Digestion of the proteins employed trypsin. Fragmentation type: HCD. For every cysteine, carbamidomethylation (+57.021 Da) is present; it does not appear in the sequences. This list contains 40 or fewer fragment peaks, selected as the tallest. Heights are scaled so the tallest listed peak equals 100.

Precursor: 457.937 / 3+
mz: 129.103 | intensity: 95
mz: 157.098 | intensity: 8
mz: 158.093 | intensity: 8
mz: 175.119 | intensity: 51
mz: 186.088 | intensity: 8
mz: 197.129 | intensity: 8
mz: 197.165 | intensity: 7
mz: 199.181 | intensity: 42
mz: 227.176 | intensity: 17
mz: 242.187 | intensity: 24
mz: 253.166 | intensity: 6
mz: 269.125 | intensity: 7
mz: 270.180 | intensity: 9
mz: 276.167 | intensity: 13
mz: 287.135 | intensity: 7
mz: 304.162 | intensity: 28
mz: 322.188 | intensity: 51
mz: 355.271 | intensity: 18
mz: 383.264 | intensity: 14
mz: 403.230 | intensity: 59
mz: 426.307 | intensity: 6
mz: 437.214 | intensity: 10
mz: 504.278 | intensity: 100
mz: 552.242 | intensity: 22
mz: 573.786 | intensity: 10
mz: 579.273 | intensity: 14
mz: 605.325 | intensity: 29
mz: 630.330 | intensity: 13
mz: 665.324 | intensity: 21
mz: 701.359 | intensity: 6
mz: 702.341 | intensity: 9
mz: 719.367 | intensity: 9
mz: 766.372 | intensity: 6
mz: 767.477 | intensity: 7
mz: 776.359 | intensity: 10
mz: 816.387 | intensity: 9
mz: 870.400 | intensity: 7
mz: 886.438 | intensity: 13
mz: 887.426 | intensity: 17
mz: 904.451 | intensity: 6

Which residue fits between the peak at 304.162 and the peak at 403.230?
That is a gap of 99.068, so it matches valine (V) (residue mass 99.068).

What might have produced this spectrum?
LKLIANNTTVER (secure, 98%)

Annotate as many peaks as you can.
  158.093 y1-NH3
  175.119 y1
  186.088 internal AN
  199.181 internal LI-CO
  227.176 internal LI
  242.187 b2
  287.135 y2-NH3
  304.162 y2
  355.271 b3
  403.230 y3
  426.307 internal KLIA
  504.278 y4
  605.325 y5
  701.359 y6-H2O
  702.341 y6-NH3
  719.367 y6
  767.477 b7
  816.387 y7-NH3
  886.438 y8-H2O
  887.426 y8-NH3
  904.451 y8

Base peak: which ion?
m/z 504.278 is labelled y4, which refers to the last 4 residues (TVER), charge 1+.